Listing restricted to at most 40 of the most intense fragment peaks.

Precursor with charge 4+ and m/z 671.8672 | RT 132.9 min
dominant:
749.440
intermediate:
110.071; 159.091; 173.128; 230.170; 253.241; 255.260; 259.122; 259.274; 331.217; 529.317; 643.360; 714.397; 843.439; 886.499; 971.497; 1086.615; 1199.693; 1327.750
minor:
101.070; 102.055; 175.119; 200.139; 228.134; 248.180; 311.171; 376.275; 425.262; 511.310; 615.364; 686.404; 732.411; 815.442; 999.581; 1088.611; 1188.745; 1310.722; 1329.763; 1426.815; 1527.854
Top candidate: (+229.16)-TPTNAEQWTVQLSIHPQVHLR
Certainty: 0.99
Lower-ranked matches: none in contention
Chemical formula: C117[13C]4H191N34[15N]O34
Explained intensity: 82%
Neutral mass: 2683.440 Da
Ion assignments:
mz,ion
175.12,y(1)
425.26,y(3)
749.44,y(6)
886.50,y(7)
999.58,y(8)
1086.62,y(9)
1199.69,y(10)
1327.75,y(11)
1426.82,y(12)
331.22,b(1)
529.32,b(3)
643.36,b(4)
714.40,b(5)
843.44,b(6)
971.50,b(7)
732.41,y(6)-NH3
1310.72,y(11)-NH3
511.31,b(3)-H2O
615.36,a(4)
686.40,a(5)
815.44,a(6)
200.14,internal-VQ-CO
228.13,internal-VQ
101.07,immonium Q
102.06,immonium E
110.07,immonium H
159.09,immonium W
230.17,cleaved tag

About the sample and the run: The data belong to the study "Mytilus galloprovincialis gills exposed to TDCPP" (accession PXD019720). The sample was obtained from Mytilus galloprovincialis. Sample details: run type: fraction series; material: gills; mixed conditions: control, solvent control (acetone) and TDCPP 10 µg/L at 7 and 28 days; extract: high pH reversed-phase peptide fraction; fraction: fraction 8. Peptides were produced with trypsin as the protease. Mass spectrometer used: LTQ Orbitrap Elite.